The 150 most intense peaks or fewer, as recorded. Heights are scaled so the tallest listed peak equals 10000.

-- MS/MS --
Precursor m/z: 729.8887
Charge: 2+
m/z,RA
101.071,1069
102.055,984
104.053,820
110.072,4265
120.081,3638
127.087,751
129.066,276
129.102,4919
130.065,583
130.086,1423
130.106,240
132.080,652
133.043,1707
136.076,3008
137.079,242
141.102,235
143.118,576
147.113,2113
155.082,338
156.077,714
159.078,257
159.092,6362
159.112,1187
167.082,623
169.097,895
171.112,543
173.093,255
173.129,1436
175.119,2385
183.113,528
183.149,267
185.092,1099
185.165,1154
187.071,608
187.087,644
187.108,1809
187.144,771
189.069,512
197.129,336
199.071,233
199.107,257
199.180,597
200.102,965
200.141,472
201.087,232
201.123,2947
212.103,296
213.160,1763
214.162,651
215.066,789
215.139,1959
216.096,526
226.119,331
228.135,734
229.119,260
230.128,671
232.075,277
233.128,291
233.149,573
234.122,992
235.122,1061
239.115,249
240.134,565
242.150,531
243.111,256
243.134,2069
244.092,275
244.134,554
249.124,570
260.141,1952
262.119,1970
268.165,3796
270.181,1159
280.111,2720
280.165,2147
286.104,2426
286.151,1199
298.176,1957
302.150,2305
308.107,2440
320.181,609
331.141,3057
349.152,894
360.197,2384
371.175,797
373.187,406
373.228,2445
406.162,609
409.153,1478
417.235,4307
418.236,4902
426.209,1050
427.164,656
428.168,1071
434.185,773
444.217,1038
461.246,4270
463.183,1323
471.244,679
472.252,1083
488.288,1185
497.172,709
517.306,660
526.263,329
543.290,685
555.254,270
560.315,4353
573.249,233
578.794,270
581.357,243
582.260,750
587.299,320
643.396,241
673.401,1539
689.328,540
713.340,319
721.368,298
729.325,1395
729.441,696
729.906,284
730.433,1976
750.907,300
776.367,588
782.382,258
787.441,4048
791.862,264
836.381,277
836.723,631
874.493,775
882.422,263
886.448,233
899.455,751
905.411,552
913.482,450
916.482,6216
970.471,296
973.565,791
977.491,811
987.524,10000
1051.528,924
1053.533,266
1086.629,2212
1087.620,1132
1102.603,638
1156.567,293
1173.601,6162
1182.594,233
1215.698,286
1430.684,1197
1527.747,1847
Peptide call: VSVWAENLVTGQR
Confidence: 99%
Not ruled out: none in contention
Error: +0.1 ppm
Bond coverage: 10 of 12
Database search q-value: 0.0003
Peak assignments: 101.071 -> Q immonium | 102.055 -> E immonium | 159.092 -> W immonium | 159.112 -> a2 | 169.097 -> b2-18 | 175.119 -> y1 | 187.108 -> b2 | 268.165 -> b3-18 | 286.151 -> y2-17 | 360.197 -> y3 | 373.187 -> internal SVW | 444.217 -> y4-17 | 461.246 -> y4 | 472.252 -> b4 | 543.290 -> b5 | 560.315 -> y5 | 578.794 -> y10-17^2 | 587.299 -> y10^2 | 673.401 -> y6 | 721.368 -> p-17^2 | 787.441 -> y7 | 882.422 -> b8-17 | 899.455 -> b8 | 916.482 -> y8 | 987.524 -> y9 | 1156.567 -> y10-17 | 1173.601 -> y10

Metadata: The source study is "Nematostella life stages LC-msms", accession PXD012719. The sample material stems from Nematostella vectensis. The digestion used trypsin. The measurements were made on Q Exactive. The software merged each recognised isotope cluster into one peak at charge 1.